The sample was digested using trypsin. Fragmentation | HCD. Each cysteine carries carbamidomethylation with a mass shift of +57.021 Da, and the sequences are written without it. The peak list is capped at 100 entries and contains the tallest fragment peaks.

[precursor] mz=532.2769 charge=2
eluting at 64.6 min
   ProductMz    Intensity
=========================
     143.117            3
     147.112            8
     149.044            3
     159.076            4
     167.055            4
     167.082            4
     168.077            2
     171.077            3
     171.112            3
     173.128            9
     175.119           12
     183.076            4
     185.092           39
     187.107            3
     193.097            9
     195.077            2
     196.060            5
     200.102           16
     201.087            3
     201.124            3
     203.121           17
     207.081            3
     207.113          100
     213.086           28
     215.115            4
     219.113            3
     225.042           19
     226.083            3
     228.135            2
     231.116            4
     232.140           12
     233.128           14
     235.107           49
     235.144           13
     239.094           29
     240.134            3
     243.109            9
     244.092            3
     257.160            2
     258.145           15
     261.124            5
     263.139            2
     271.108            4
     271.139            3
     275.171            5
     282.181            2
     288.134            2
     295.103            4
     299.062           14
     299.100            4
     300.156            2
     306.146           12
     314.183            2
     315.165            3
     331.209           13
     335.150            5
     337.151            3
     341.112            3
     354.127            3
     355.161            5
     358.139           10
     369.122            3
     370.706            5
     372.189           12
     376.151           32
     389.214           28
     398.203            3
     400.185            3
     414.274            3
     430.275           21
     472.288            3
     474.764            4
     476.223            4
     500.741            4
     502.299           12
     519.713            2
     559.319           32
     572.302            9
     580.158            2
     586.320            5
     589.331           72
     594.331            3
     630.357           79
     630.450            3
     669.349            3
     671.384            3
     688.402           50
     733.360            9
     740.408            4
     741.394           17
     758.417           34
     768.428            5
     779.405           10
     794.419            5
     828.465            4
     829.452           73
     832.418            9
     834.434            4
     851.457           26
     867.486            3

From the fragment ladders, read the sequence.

Precursor at m/z 532.2769 and 2+, hence neutral mass 1062.539 Da.

Beginning at water plus a proton (19.018), read the y ions from the C-terminus:
y1 175.119: +156.101 = R
y2 232.140: +57.021 = G
y3 331.209: +99.069 = V
y4 430.275: +99.066 = V
y5 559.319: +129.044 = E
y6 630.357: +71.038 = A
y7 758.417: +128.060 = Q
y8 829.452: +71.035 = A
Between the last y ion and the whole peptide (MH+): 234.09 = a gap, perhaps A + Y, or F + S, or H + P

Beginning at a proton (1.007), read the b ions from the N-terminus:
b2 235.107: +234.100 = a gap, perhaps A + Y, or F + S, or H + P
b3 306.146: +71.039 = A
b? 832.418: +526.272 = a stretch of undetermined residues
Going from the last b ion to the whole peptide (MH+ minus water): 213.12 = a gap, perhaps G + R, or N + V

That gives [234.100]AQAEVVGR; these steps do not settle the rest.

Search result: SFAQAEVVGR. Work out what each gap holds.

SF weighs 234.100, for the gap of 234.100.
Total: 1062.546 Da calculated, 1062.539 Da from the precursor.

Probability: 90%
Annotation: 175.119 is y1 | 183.076 is int AE-H2O | 200.102 is int AQ | 201.087 is int AE | 207.113 is a2 | 215.115 is y2-NH3 | 219.113 is int FA | 232.140 is y2 | 235.107 is b2 | 271.139 is int AQA | 288.134 is b3-H2O | 300.156 is int AEV | 306.146 is b3 | 314.183 is y3-NH3 | 331.209 is y3 | 370.706 is y7-H2O++ | 400.185 is int AQAE | 430.275 is y4 | 559.319 is y5 | 630.357 is y6 | 740.408 is y7-H2O | 741.394 is y7-NH3 | 758.417 is y7 | 829.452 is y8 | 832.418 is b8